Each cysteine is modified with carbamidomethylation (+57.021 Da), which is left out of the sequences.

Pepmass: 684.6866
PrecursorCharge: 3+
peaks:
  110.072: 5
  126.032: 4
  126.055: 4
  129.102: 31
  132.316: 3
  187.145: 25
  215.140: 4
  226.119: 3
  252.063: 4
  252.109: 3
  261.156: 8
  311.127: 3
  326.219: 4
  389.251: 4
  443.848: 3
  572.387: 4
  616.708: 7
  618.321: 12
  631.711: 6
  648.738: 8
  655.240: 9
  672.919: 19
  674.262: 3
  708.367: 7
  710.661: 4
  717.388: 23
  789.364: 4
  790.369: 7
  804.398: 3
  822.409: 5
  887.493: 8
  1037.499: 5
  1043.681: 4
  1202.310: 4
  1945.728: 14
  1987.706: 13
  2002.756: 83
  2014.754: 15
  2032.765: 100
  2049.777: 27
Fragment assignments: 261.156 -> y2 +NK; 389.251 -> y3 +K; 618.321 -> y5 +ND; 717.388 -> y6 +V; 887.493 -> y8 +GL; 215.140 -> b2 +TI; 708.367 -> b6; 822.409 -> b7 +N; 1037.499 -> b9 +TN; 129.102 -> y1-H2O; 804.398 -> b7-H2O; 187.145 -> a2; 110.072 -> imm(H)
Leading candidate: TINHLENTNQGLVNDKNK - 99%
PTMs: none
Formula: C85H142N28O31
Monoisotopic mass: 2051.0396 Da
Precursor mass error: -0.8 ppm
Explained intensity: 28%
Bond coverage: 9 of 17
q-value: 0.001
Protein match: Uncharacterized protein (A0A913WWE5)
Stretches of unproven order: T1-I2, N3-E6, T8-N9, G11-L12, N14-D15, N17-K18

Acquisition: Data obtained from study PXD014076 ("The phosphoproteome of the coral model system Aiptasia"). Origin (species): Exaiptasia diaphana. Sample conditions: material: whole anemones; extract: TiO2 phosphopeptide enrichment after high pH fractionation. The peptides result from digestion with trypsin. Fragment m/z values are singly charged equivalents where a charge could be assigned, and as recorded otherwise.